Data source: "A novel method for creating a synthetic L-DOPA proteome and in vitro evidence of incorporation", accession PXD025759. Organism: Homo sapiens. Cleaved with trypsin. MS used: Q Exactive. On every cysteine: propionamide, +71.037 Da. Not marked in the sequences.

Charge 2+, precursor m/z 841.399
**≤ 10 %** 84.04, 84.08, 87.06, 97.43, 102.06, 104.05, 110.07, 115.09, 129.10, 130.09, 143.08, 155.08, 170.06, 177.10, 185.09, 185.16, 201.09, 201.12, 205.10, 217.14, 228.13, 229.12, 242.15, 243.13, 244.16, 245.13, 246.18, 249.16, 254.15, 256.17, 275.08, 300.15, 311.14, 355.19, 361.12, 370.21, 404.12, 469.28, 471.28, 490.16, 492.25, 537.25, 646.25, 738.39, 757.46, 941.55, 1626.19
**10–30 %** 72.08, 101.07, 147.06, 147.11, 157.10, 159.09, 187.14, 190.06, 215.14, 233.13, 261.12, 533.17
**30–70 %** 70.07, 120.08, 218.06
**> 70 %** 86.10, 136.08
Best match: [+43.0058]-CGEEIAVQFVDMVK (90%)
Modified residues: carbamylation on the N-terminus; Formula: C72H116N18O24S2; Calculated mass: 1680.7851 Da; Matched intensity: 51%; Bonds covered: 9 of 13; Observed mass: 1680.783 Da
Peaks accounted for:
mz,ion
72.08,imm V
84.04,imm E-H2O
84.08,imm K-NH3
86.10,imm L/I
101.07,imm Q
102.06,imm E
104.05,imm M
120.08,imm F
129.10,y1-H2O+
130.09,y1-NH3+
147.11,y1+
190.06,a1+
215.14,internal-EI-CO
218.06,b1+
228.13,internal-VQ
243.13,internal-EI
246.18,y2+
275.08,b2+
404.12,b3+
492.25,y4+
533.17,b4+
646.25,b5+
738.39,y6+